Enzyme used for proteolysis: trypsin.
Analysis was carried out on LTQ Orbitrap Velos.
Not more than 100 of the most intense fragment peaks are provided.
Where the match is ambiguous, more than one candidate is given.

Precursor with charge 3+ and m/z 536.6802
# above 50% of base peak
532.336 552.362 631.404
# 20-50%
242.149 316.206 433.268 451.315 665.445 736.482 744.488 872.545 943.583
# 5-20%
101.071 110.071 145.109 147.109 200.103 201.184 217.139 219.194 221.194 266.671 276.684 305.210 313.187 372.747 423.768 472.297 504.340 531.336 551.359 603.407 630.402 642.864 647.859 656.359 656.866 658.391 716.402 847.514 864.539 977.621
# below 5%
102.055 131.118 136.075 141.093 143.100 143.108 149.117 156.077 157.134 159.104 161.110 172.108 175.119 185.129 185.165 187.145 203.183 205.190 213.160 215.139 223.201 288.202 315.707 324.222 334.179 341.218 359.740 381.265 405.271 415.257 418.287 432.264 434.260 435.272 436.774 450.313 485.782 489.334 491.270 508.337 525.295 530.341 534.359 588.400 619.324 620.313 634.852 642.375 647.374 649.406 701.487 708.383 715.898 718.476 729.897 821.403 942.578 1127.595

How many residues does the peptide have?
Peptide length = 9 residues.

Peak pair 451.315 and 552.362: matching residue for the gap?
The step is 101.047; threonine (T) has residue mass 101.048 and matches it.

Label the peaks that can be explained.
101.071 = Q immonium, 157.134 = int AL-CO, 172.108 = int QA-CO, 185.129 = int AL, 185.165 = int VL-CO, 200.103 = int QA, 213.160 = int VL, 215.139 = int LT, 242.149 = int LQ, 276.684 = y2++, 305.210 = intact tag, 313.187 = int LQA, 324.222 = y3-H2O++, 341.218 = int VLQ, 359.740 = y4-H2O++, 405.271 = a1+, 423.768 = y5-H2O++, 433.268 = b1+, 451.315 = y1+, 504.340 = a2+, 530.341 = y7-NH3++, 532.336 = b2+, 552.362 = y2+, 603.407 = a3+, 631.404 = b3+, 665.445 = y3+, 718.476 = y4-H2O+, 736.482 = y4+, 744.488 = b4+, 847.514 = y5-NH3+, 864.539 = y5+, 872.545 = b5+, 943.583 = b6+, 977.621 = y6+

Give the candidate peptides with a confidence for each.
(itraq8)-QVVLQALTK(itraq8)
Est. probability: 0.99